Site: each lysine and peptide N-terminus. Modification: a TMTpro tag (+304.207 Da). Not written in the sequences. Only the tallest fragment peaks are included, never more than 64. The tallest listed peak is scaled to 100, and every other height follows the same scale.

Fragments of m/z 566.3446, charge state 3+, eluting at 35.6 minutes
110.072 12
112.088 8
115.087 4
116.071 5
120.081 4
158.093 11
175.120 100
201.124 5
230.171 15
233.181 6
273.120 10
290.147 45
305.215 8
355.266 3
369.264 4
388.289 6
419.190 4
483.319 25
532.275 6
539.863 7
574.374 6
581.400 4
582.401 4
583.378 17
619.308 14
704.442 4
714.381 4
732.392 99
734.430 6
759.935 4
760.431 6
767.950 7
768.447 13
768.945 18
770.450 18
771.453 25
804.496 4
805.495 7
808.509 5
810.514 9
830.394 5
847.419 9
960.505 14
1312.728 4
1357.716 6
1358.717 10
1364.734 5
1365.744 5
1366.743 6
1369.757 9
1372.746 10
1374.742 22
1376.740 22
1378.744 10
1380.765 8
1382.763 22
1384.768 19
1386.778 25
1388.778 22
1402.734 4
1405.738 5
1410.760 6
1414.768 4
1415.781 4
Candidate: KLDLSLEDR (prob. 99%)
Modifications: only the fixed ones | Molecular formula: C62[13C]14H131N15[15N]4O23 | Mass error: +6.1 ppm | Intensity explained: 50% | Cleavages seen: 8 of 8 | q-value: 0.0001 | Protein: DNA repair protein XRCC1 (Xrcc1, Q60596) | Stretches of unproven order: none
Marked peaks:
- y1 +R, 175.12
- y2 +D, 290.15
- y3 +E, 419.19
- y4 +L, 532.28
- y5 +S, 619.31
- y6 +L, 732.39
- y7 +D, 847.42
- y8 +L, 960.51
- b1^2 +K, 369.26
- b3^2 +LD, 483.32
- b4^2 +L, 539.86
- b5^2 +S, 583.38
- b7^2 +LE, 704.44
- y1-NH3, 158.09
- y2-NH3, 273.12
- y6-H2O, 714.38
- y7-NH3, 830.39
- b5-H2O^2, 574.37
- internal LS, 201.12
- immonium R-NH3, 112.09
- cleaved tag, 305.22

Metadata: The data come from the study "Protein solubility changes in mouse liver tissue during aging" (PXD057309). The sample is from Mus musculus. Liver fractions run on short gels, in-gel trypsin digestion, TMT 18-plex labelling, pooled, basic pH reverse-phase offline fractionation, nano C18 acidic LC-MS/MS (90 min) in data-dependent HCD mode. The proteins underwent trypsin digestion. Fragmentation by HCD; spectra measured on Orbitrap Exploris 480.